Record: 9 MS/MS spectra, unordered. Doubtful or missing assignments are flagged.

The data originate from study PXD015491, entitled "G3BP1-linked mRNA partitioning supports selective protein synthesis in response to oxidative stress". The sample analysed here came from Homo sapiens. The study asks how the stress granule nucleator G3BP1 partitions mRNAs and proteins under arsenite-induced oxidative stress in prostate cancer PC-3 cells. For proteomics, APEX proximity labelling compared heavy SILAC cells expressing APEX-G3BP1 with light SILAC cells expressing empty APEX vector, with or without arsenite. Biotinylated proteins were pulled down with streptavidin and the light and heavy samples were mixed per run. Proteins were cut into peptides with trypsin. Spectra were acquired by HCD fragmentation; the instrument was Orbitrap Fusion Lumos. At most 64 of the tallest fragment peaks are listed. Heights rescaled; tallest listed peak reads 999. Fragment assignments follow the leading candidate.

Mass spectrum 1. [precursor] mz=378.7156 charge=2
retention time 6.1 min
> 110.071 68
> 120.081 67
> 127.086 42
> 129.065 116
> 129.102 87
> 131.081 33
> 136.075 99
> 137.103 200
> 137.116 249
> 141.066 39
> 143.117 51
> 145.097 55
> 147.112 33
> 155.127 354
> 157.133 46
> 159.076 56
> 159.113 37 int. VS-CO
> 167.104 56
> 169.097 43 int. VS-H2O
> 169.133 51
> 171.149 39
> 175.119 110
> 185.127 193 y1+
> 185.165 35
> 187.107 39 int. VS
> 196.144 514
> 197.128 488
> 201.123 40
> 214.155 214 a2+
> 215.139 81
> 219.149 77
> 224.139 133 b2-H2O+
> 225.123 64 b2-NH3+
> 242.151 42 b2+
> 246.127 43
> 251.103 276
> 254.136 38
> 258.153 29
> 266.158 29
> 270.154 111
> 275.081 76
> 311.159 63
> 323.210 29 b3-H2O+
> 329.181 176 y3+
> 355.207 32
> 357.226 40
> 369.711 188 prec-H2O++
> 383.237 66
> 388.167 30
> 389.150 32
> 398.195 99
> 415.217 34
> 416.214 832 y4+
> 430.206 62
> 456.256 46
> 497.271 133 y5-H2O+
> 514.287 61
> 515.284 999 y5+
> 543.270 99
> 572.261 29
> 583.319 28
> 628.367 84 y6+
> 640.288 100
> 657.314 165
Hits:
* QIVSGSR[+10.0083] 70%
* QLVSGSR[+10.0083] 30%
Observed mass: 755.417 Da

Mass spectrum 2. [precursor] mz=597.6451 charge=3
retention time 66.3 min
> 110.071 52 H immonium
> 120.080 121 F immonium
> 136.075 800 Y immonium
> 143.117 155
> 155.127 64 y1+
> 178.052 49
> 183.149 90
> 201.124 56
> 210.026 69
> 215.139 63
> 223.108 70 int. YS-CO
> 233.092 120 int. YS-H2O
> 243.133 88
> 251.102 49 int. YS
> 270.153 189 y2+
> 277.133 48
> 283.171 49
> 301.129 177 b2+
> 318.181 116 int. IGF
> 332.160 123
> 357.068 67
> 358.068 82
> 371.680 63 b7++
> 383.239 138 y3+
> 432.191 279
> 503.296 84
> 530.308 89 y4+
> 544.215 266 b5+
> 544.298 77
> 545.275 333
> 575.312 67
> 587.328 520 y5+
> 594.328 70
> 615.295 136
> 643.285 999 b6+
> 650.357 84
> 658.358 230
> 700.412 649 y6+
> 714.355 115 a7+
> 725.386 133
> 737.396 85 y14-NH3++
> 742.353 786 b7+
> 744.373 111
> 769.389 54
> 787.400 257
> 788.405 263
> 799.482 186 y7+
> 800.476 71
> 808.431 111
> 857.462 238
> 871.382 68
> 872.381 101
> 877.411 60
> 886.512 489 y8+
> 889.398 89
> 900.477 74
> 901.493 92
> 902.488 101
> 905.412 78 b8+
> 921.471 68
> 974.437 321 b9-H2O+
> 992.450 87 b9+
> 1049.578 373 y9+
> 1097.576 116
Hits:
* HYAGDVVYSVIGFIDK[+8.0142] 99%
PTMs: a heavy SILAC label on K16; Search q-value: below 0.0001; From protein: Unconventional myosin-Id (MYO1D, O94832); Position in protein: 507-522; Taxon: Homo sapiens; Observed mass: 1789.913 Da

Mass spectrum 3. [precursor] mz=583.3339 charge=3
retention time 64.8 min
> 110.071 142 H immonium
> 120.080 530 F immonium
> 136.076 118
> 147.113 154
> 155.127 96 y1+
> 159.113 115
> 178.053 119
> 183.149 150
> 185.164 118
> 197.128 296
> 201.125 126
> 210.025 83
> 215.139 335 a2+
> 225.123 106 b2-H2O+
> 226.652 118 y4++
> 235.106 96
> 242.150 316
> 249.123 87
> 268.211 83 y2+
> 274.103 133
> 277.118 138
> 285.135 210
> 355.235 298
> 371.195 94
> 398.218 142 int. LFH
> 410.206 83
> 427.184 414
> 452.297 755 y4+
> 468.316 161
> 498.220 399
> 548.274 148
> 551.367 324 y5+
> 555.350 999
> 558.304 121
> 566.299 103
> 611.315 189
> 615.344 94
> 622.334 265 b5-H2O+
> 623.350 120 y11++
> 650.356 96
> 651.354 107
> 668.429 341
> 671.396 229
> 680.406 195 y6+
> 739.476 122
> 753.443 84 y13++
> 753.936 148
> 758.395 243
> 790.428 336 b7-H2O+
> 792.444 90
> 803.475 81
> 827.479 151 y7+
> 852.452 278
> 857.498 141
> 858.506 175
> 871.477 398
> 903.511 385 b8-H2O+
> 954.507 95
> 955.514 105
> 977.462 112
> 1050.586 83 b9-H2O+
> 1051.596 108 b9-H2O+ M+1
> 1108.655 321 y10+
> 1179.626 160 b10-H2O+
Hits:
* ELLFHPALFEVPSLK[+8.0142] 99%
PTMs: a heavy SILAC label on K15; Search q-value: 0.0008; From protein: Nuclear receptor-binding protein (NRBP1, Q9UHY1); Position in protein: 320-334; Taxon: Homo sapiens; Observed mass: 1746.980 Da

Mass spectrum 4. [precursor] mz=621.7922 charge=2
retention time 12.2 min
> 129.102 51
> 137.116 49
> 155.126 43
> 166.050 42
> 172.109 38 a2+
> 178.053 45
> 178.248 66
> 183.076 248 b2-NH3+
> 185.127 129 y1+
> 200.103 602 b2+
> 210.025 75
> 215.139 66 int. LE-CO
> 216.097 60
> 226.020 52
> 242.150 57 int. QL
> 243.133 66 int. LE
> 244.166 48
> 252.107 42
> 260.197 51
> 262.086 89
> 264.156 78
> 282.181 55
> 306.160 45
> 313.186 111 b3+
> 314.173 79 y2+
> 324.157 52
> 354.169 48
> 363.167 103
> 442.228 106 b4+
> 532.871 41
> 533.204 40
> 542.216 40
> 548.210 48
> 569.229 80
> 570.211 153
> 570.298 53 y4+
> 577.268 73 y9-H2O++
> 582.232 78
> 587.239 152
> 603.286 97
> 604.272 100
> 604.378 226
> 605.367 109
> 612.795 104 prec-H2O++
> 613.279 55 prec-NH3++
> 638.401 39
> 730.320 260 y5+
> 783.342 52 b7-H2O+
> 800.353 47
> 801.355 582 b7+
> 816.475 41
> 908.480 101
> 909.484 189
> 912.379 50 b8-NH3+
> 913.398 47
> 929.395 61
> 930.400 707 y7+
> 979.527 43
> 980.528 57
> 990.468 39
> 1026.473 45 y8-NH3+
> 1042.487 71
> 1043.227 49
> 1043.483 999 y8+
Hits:
* AQLEAC[+57.0215]QQER[+10.0083] 99%
PTMs: carbamidomethylation on C6 and a heavy SILAC label on R10; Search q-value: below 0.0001; From protein: 2'-5'-oligoadenylate synthase 3 (OAS3, Q9Y6K5); Position in protein: 845-854; Taxon: Homo sapiens; Observed mass: 1241.570 Da

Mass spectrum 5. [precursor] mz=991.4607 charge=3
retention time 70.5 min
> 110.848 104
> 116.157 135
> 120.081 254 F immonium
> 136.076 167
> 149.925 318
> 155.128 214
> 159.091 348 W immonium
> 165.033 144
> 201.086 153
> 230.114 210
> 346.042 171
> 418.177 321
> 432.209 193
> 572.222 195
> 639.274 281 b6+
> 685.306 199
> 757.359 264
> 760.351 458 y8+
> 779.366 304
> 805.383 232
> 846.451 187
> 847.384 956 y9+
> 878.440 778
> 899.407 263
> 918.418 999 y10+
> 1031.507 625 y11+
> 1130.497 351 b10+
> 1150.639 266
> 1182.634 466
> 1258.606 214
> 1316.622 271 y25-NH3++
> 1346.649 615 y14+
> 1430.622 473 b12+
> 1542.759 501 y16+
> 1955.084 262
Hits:
* GHESEVFIC[+57.0215]AWNPVSDLLASGSGDSTAR[+10.0083] 90%
PTMs: carbamidomethylation on C9 and a heavy SILAC label on R28; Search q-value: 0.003; Observed mass: 2971.360 Da

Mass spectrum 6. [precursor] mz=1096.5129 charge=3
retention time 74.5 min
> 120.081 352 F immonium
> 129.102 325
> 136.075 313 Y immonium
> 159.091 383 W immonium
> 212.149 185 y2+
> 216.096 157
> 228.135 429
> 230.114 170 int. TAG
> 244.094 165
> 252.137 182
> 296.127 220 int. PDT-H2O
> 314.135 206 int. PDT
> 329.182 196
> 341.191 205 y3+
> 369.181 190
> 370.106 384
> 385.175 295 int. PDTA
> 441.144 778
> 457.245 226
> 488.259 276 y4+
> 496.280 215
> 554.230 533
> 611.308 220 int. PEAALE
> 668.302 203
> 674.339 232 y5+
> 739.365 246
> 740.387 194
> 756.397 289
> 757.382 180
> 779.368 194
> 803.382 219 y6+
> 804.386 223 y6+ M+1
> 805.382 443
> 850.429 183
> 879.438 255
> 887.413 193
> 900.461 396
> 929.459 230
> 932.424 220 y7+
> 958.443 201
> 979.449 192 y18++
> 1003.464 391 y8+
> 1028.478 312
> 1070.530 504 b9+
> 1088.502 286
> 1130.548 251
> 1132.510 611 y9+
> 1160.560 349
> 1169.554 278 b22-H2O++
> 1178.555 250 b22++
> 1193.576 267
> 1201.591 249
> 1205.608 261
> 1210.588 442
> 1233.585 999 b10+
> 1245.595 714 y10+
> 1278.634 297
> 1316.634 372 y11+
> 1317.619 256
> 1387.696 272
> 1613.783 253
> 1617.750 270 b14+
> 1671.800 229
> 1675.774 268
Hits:
* K[+8.0142]SDLFQDDLYPDTAGPEAALEAEEWFEGK[+8.0142] 99%
PTMs: a heavy SILAC label on K1 and a heavy SILAC label on K29; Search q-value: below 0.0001; From protein: Coronin-1C (CORO1C, Q9ULV4); Position in protein: 353-381; Taxon: Homo sapiens; Observed mass: 3286.517 Da

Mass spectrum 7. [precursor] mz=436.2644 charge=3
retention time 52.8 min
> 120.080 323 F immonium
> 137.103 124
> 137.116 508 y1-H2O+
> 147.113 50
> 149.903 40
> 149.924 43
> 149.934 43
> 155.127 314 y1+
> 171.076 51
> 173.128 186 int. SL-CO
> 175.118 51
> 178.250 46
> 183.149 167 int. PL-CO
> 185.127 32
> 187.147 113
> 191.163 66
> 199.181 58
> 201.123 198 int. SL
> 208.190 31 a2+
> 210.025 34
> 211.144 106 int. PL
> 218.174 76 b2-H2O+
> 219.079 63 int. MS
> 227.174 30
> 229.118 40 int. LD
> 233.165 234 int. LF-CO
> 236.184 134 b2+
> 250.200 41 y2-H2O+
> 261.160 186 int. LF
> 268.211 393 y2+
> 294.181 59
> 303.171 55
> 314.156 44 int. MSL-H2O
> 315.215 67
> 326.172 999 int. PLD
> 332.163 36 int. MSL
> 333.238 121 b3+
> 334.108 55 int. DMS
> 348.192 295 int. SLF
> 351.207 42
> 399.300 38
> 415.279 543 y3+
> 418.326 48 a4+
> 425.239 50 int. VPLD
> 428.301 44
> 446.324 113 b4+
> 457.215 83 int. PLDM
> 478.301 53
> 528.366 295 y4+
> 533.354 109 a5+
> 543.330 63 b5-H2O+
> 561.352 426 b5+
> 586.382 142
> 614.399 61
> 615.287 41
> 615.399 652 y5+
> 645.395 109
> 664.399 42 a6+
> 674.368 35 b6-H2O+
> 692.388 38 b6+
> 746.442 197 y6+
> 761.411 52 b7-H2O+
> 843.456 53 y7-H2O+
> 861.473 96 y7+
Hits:
* K[+8.0142]VPLDMSLFLK[+8.0142] 99%
PTMs: a heavy SILAC label on K1 and a heavy SILAC label on K11; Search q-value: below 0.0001; From protein: Unconventional myosin-Va (MYO5A, Q9Y4I1); Position in protein: 1147-1157; Taxon: Homo sapiens; Observed mass: 1305.771 Da

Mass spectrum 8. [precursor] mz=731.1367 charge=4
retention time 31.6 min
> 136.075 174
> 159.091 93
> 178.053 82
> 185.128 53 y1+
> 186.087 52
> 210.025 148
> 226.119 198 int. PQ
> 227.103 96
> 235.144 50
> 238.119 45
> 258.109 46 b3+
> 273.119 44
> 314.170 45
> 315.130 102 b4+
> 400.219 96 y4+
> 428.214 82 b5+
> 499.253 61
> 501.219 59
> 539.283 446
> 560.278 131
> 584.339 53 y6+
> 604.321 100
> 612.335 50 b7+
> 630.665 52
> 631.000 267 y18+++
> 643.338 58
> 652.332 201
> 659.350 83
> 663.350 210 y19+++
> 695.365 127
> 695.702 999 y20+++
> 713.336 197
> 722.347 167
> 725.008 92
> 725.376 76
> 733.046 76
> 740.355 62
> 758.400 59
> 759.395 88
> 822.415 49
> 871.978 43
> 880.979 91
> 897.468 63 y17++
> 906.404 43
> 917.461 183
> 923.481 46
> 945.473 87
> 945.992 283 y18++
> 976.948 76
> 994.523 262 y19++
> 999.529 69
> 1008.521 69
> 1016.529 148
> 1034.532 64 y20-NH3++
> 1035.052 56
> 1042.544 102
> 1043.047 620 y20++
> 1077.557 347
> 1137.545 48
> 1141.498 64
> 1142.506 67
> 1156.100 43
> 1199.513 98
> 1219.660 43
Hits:
* GAEGILAPQPPPPQQHQER[+10.0083]PGAAAIGSAR[+10.0083] 90%
PTMs: a heavy SILAC label on R19 and a heavy SILAC label on R29; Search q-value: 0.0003; From protein: Ataxin-2-like protein (ATXN2L, Q8WWM7); Position in protein: 72-100; Taxon: Homo sapiens; Observed mass: 2920.518 Da

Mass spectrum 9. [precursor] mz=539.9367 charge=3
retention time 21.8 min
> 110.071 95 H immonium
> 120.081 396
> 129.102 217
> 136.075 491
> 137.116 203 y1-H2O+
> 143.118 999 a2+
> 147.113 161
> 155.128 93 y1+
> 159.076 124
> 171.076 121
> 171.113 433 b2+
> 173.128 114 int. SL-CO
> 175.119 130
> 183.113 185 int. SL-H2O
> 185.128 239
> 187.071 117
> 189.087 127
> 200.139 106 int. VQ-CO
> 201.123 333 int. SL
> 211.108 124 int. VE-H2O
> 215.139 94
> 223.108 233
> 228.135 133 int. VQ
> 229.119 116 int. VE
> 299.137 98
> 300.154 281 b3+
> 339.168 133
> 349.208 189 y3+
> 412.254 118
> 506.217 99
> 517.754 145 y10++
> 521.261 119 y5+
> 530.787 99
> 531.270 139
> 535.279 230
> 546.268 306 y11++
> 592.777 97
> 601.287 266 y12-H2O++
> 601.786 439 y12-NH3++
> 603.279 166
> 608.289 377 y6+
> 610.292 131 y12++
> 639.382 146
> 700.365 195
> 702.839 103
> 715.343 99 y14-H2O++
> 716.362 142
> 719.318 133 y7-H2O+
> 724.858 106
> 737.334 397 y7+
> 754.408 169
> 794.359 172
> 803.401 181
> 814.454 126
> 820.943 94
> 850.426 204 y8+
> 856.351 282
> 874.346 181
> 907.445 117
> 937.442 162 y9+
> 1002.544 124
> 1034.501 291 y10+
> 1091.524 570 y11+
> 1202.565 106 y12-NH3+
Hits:
* AVEVQGPSLESGDHGK[+8.0142] 99%
PTMs: a heavy SILAC label on K16; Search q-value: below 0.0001; From protein: Neuroblast differentiation-associated protein AHNAK (AHNAK, Q09666); Position in protein: 288-303; Taxon: Homo sapiens; Observed mass: 1616.788 Da